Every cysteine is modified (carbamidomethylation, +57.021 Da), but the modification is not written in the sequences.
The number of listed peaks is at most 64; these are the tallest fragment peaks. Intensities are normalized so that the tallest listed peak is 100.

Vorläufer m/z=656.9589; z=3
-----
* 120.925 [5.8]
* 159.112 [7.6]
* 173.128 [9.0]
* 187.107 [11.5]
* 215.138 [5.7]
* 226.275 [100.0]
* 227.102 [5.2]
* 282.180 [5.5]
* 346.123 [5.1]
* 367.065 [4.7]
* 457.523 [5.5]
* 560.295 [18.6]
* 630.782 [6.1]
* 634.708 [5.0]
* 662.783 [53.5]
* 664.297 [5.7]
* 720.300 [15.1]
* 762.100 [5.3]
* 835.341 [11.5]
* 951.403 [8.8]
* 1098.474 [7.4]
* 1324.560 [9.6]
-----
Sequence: VSLTEDPEFEM(ox)DPCKR
Estimated confidence: very likely
Modifications: oxidation on M11
Precursor mass error: -2.8 ppm
Intensity explained: 55%
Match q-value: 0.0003
Neutral mass: 1967.855 Da
Peak identities: a2 at 159.11, b2 at 187.11, internal LT at 215.14, internal PE at 227.10, b3-H2O at 282.18, internal TED at 346.12, y4 at 560.30, y10-CH4SO^2+ at 630.78, y10^2+ at 662.78, y11^2+ at 720.30, y13^2+ at 835.34, y7 at 951.40, y8 at 1098.47, y10 at 1324.56

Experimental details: The study's record names Synechocystis sp. PCC 6803 and Chlamydomonas reinhardtii. Sample conditions: extract: co-immunoprecipitation eluate, in-gel trypsin digest. The proteins were cleaved with trypsin. Fragmentation method: HCD.